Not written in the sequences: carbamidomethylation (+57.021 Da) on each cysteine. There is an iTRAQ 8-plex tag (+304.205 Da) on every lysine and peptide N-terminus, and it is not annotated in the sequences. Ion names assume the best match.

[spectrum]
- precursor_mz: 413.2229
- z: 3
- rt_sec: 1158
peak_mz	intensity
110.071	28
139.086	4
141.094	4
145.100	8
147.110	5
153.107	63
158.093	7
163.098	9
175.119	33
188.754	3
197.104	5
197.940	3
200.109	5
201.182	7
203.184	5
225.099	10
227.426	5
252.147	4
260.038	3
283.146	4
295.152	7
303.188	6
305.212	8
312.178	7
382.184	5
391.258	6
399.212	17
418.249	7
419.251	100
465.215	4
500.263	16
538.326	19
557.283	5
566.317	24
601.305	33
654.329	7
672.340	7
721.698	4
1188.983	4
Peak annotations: y1 175.119 | y2 312.178 | y3 399.212 | y3^2+ 200.109 | y4 500.263 | y5 601.305 | y6 672.340 | b1 419.251 | b2 566.317 | y1-17 158.093 | y2-17 295.152 | y3-17 382.184 | y6-18 654.329 | a1 391.258 | a2 538.326 | int. SH-28 197.104 | int. SH 225.099 | immonium H 110.071 | intact tag 305.212
Proposed peptides: {"NFATTSHR": 0.99}
PTMs: only the fixed ones | Error: -4.0 ppm | Share of listed intensity explained: 68% | Protein match: BCL2 associated transcription factor 1 (BCLAF1, A0A452DLV9) | Position in protein: 430-437 | Protein's organism: Capra hircus | Measured neutral mass: 1236.647 Da

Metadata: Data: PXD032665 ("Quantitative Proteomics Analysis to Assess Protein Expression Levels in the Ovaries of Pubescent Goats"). The material is from Capra hircus. Recorded for this sample: strain: Anhui white goat; material: ovary; itraq mix: prepubertal and pubertal ovaries. Enzyme: trypsin. The data come from Q Exactive HF.